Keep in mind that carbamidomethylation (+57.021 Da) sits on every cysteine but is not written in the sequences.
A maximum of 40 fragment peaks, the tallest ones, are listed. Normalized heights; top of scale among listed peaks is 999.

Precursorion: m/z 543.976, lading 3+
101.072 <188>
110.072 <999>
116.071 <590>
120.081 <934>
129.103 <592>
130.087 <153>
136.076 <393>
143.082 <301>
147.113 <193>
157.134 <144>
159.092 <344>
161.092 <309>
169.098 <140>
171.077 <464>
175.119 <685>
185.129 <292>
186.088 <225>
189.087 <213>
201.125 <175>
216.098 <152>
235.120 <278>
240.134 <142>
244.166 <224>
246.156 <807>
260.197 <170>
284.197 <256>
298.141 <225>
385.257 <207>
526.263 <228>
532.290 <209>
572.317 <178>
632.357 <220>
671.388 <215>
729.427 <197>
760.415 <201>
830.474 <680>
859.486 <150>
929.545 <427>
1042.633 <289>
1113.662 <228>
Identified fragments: 161.092 [a2] | 171.077 [b2-H2O] | 175.119 [y1] | 189.087 [b2] | 216.098 [internal AGS] | 284.197 [internal ALV] | 385.257 [y3] | 729.427 [y6] | 830.474 [y7] | 929.545 [y8] | 1042.633 [y9] | 1113.662 [y10]
Interpretation: STAGSLALVTSKEPLR
Match confidence: 99%
PTMs: none | Cleavages seen: 8 of 15 | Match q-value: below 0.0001 | Neutral mass: 1628.906 Da | Order taken from the database: S1-T2, A3-L6, S11-E13, P14-L15

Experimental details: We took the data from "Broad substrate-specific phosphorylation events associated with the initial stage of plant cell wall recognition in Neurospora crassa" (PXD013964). Sample: Neurospora crassa. Proteolytic enzyme: trypsin. Spectra from Q Exactive.